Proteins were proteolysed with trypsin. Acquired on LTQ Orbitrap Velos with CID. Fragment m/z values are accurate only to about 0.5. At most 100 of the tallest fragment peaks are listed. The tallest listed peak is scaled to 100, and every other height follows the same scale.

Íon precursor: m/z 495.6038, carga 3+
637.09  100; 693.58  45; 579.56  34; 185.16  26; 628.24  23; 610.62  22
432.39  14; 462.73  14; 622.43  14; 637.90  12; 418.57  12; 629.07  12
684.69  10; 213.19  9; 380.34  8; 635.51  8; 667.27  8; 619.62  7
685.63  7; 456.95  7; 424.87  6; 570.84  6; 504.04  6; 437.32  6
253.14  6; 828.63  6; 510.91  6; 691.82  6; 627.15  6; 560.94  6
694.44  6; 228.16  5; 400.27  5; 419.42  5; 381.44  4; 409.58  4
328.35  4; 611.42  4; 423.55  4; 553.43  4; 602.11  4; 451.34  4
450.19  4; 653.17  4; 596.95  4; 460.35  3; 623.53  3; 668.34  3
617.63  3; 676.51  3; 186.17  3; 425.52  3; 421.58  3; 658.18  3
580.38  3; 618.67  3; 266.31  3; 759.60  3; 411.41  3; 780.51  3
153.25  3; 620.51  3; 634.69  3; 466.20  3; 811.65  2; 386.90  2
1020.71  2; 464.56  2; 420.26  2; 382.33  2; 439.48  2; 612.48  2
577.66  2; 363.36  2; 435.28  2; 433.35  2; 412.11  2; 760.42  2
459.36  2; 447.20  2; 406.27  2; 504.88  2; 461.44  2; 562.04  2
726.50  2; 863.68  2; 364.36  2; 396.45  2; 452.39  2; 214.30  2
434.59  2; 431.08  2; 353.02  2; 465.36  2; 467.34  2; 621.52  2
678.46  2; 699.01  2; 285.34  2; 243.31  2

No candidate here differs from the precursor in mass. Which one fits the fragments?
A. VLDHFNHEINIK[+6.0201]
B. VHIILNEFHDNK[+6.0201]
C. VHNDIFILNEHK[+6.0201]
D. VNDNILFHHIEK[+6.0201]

The answer is A, VLDHFNHEINIK[+6.0201]. Matched ions (b and y): 22 for A, 4 for B, 11 for C and 7 for D.

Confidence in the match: firm
Peak annotations: {"y1+ +K[+6.0201]": 153.25, "y2+ +I": 266.31, "y3+ +N": 380.34, "y5+ +EI": 622.43, "y6+ +H": 759.60, "y8+ +FN": 1020.71, "y9++ +H": 579.56, "y10++ +D": 637.09, "y11++ +L": 693.58, "y11+++": 462.73, "b2+ +VL": 213.19, "b3+ +D": 328.35, "b7++": 432.39, "b10++ +EIN": 610.62, "y11-H2O++": 684.69, "a2+": 185.16, "y10-H2O++ or y10-NH3++": 628.24, "y5+ M+1": 623.53}